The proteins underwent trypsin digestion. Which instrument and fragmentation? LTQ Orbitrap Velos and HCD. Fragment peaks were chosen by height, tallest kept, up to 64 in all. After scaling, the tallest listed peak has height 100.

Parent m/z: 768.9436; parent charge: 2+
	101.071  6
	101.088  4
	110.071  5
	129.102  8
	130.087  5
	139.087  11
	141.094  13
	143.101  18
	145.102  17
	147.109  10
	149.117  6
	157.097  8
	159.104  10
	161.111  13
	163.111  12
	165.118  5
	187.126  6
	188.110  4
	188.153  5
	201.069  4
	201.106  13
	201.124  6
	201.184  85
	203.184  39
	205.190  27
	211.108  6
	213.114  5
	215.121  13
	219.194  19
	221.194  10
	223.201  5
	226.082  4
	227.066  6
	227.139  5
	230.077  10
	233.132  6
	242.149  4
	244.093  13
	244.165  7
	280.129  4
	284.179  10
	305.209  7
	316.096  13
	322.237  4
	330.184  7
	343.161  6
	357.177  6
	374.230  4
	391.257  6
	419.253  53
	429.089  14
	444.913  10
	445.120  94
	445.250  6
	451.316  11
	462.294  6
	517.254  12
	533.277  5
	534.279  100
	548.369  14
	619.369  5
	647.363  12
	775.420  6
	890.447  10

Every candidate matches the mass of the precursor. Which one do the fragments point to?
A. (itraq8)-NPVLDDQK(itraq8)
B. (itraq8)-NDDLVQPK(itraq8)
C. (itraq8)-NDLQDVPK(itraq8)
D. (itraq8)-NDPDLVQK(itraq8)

C, sequence (itraq8)-NDLQDVPK(itraq8).

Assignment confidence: confident, 99%
What each peak is:
534.279	b2
419.253	b1
548.369	y2
647.363	b3
517.254	b2-NH3
451.316	y1
890.447	b5
305.209	whole tag
775.420	b4
357.177	int. DLQ
343.161	int. QDV
391.257	a1
101.071	imm Q
619.369	a3